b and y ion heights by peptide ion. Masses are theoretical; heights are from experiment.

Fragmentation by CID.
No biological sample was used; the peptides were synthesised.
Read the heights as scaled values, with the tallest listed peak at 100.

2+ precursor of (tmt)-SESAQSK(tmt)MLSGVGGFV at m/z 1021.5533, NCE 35
peak 317.202 2 (b1)
peak 446.245 10 (b2)
peak 533.277 7 (b3)
peak 535.287 1 (y6)
peak 604.314 8 (b4)
peak 622.320 3 (y7)
peak 654.355 27 (b8^2)
peak 710.897 44 (b9^2)
peak 719.900 1 (y12^2)
peak 732.373 15 (b5)
peak 735.404 2 (y8)
peak 754.413 32 (b10^2)
peak 755.418 14 (y13^2)
peak 782.924 92 (b11^2)
peak 798.935 3 (y14^2)
peak 819.405 21 (b6)
peak 832.458 63 (b12^2)
peak 860.969 56 (b13^2)
peak 866.444 3 (y9)
peak 889.480 87 (b14^2)
peak 963.014 100 (b15^2)
peak 1176.662 13 (b7)
peak 1223.702 6 (y10)
peak 1307.703 13 (b8)
peak 1310.734 11 (y11)
peak 1420.787 16 (b9)
peak 1438.793 5 (y12)
peak 1507.819 7 (b10)
peak 1509.830 5 (y13)
peak 1564.840 3 (b11)
peak 1596.862 7 (y14)
peak 1663.909 1 (b12)
peak 1725.904 2 (y15)

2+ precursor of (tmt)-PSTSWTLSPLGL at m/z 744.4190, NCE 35
peak 302.207 1 (y3)
peak 399.260 61 (y4)
peak 414.255 1 (b2)
peak 486.292 70 (y5)
peak 515.303 3 (b3)
peak 599.376 7 (y6)
peak 602.335 3 (b4)
peak 700.424 19 (y7)
peak 788.414 17 (b5)
peak 886.503 2 (y8)
peak 889.462 8 (b6)
peak 973.535 1 (y9)
peak 1002.546 94 (b7)
peak 1089.578 100 (b8)

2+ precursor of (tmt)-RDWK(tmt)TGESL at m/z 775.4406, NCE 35
peak 386.271 18 (b1)
peak 501.298 61 (b2)
peak 522.821 10 (b4^2)
peak 573.345 5 (b5^2)
peak 601.856 16 (b6^2)
peak 666.377 100 (b7^2)
peak 687.378 16 (b3)
peak 709.893 51 (b8^2)
peak 863.504 8 (y6)
peak 1044.635 1 (b4)
peak 1049.583 98 (y7)
peak 1164.610 25 (y8)
peak 1202.705 1 (b6)
peak 1331.747 2 (b7)

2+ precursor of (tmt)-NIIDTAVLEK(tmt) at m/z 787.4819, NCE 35
peak 344.213 23 (b1)
peak 376.276 29 (y1)
peak 457.297 31 (b2)
peak 505.318 21 (y2)
peak 570.381 25 (b3)
peak 618.402 37 (y3)
peak 685.408 100 (b4)
peak 717.471 22 (y4)
peak 857.493 23 (b6)
peak 889.556 83 (y6)
peak 956.561 29 (b7)
peak 1004.583 35 (y7)
peak 1069.646 15 (b8)
peak 1117.667 37 (y8)
peak 1198.688 17 (b9)
peak 1230.751 11 (y9)

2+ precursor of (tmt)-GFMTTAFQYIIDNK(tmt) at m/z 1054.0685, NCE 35
peak 376.276 35 (y1)
peak 434.260 13 (b2)
peak 490.319 100 (y2)
peak 561.821 3 (y7^2)
peak 565.301 22 (b3)
peak 605.346 26 (y3)
peak 666.348 24 (b4)
peak 718.430 47 (y4)
peak 767.396 30 (b5)
peak 831.514 35 (y5)
peak 837.442 5 (y12^2)
peak 838.433 48 (b6)
peak 910.976 6 (y13^2)
peak 985.501 41 (b7)
peak 994.577 45 (y6)
peak 1113.560 44 (b8)
peak 1122.636 23 (y7)
peak 1269.704 45 (y8)
peak 1276.623 39 (b9)
peak 1340.741 24 (y9)
peak 1389.707 42 (b10)
peak 1441.789 22 (y10)
peak 1502.792 27 (b11)
peak 1542.837 15 (y11)
peak 1617.818 83 (b12)
peak 1673.877 8 (y12)
peak 1731.861 17 (b13)
peak 1820.945 3 (y13)

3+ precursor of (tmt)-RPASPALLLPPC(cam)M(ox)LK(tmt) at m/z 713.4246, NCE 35
peak 376.276 2 (y1)
peak 447.243 4 (y5^2)
peak 461.787 7 (b7^2)
peak 489.360 2 (y2)
peak 495.769 100 (y6^2)
peak 518.329 41 (b8^2)
peak 552.311 4 (y7^2)
peak 574.871 72 (b9^2)
peak 623.398 8 (b10^2)
peak 636.395 1 (y3)
peak 796.426 1 (y4)
peak 881.999 1 (b14^2)
peak 893.479 6 (y5)
peak 922.567 2 (b7)
peak 990.531 39 (y6)
peak 1035.651 4 (b8)
peak 1103.615 2 (y7)
peak 1148.735 31 (b9)

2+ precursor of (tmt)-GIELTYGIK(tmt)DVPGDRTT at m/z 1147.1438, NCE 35
peak 377.214 7 (y3)
peak 430.709 5 (y8^2)
peak 529.318 8 (b3)
peak 549.263 3 (y5)
peak 642.402 7 (b4)
peak 646.315 15 (y6)
peak 717.442 4 (b9^2)
peak 743.450 8 (b5)
peak 745.384 48 (y7)
peak 774.956 5 (b10^2)
peak 775.922 4 (y12^2)
peak 824.490 7 (b11^2)
peak 826.446 1 (y13^2)
peak 860.411 14 (y8)
peak 873.016 5 (b12^2)
peak 882.988 6 (y14^2)
peak 901.527 5 (b13^2)
peak 906.513 6 (b6)
peak 947.510 3 (y15^2)
peak 959.040 31 (b14^2)
peak 963.535 5 (b7)
peak 1004.052 1 (y16^2)
peak 1037.091 7 (b15^2)
peak 1076.619 8 (b8)
peak 1087.615 100 (b16^2)
peak 1217.669 7 (y9)
peak 1330.753 1 (y10)
peak 1387.774 6 (y11)
peak 1433.877 12 (b9)
peak 1548.904 56 (b10)
peak 1550.838 6 (y12)
peak 1647.972 12 (b11)
peak 1651.885 4 (y13)
peak 1745.025 1 (b12)
peak 1764.969 6 (y14)
peak 1894.012 2 (y15)
peak 1917.073 12 (b14)

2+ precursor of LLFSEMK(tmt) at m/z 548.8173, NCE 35
peak 227.175 19 (b2)
peak 362.199 4 (y4^2)
peak 374.244 16 (b3)
peak 376.276 88 (y1)
peak 435.733 83 (y5^2)
peak 461.276 10 (b4)
peak 492.275 12 (y6^2)
peak 507.316 100 (y2)
peak 590.318 34 (b5)
peak 636.359 31 (y3)
peak 721.359 27 (b6)
peak 723.391 57 (y4)
peak 870.459 53 (y5)

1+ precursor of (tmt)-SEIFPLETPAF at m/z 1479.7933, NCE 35
peak 446.245 12 (b2)
peak 559.329 24 (b3)
peak 706.397 73 (b4)
peak 774.403 9 (y7)
peak 803.450 7 (b5)
peak 916.534 24 (b6)
peak 921.472 7 (y8)
peak 1034.556 1 (y9)
peak 1045.577 83 (b7)
peak 1146.624 100 (b8)
peak 1243.677 2 (b9)
peak 1314.714 20 (b10)

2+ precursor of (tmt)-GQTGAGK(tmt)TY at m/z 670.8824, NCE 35
peak 287.192 14 (b1)
peak 413.237 1 (y6^2)
peak 415.250 31 (b2)
peak 463.761 2 (y7^2)
peak 516.298 47 (b3)
peak 527.790 3 (y8^2)
peak 529.822 91 (b7^2)
peak 573.319 14 (b4)
peak 580.345 100 (b8^2)
peak 640.387 31 (y3)
peak 644.357 35 (b5)
peak 697.408 32 (y4)
peak 701.378 7 (b6)
peak 768.445 13 (y5)
peak 825.467 38 (y6)
peak 926.514 35 (y7)
peak 1054.573 9 (y8)
peak 1058.636 1 (b7)

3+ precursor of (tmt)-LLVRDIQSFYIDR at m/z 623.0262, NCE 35
peak 175.119 4 (y1)
peak 283.650 1 (y4^2)
peak 290.146 2 (y2)
peak 343.254 10 (b1)
peak 356.258 10 (b4^2)
peak 357.184 2 (y5^2)
peak 403.230 5 (y3)
peak 413.771 35 (b5^2)
peak 456.338 17 (b2)
peak 470.313 3 (b6^2)
peak 521.272 1 (y8^2)
peak 534.342 12 (b7^2)
peak 555.407 16 (b3)
peak 566.293 14 (y4)
peak 577.858 12 (b8^2)
peak 578.785 6 (y9^2)
peak 651.393 40 (b9^2)
peak 706.370 6 (y11^2)
peak 711.508 2 (b4)
peak 713.362 11 (y5)
peak 732.924 30 (b10^2)
peak 762.912 8 (y12^2)
peak 789.466 27 (b11^2)
peak 800.394 22 (y6)
peak 826.535 6 (b5)
peak 846.980 100 (b12^2)
peak 928.452 10 (y7)
peak 939.619 2 (b6)
peak 1041.536 11 (y8)
peak 1067.677 2 (b7)
peak 1154.709 2 (b8)
peak 1156.563 4 (y9)
peak 1301.778 2 (b9)
peak 1464.841 3 (b10)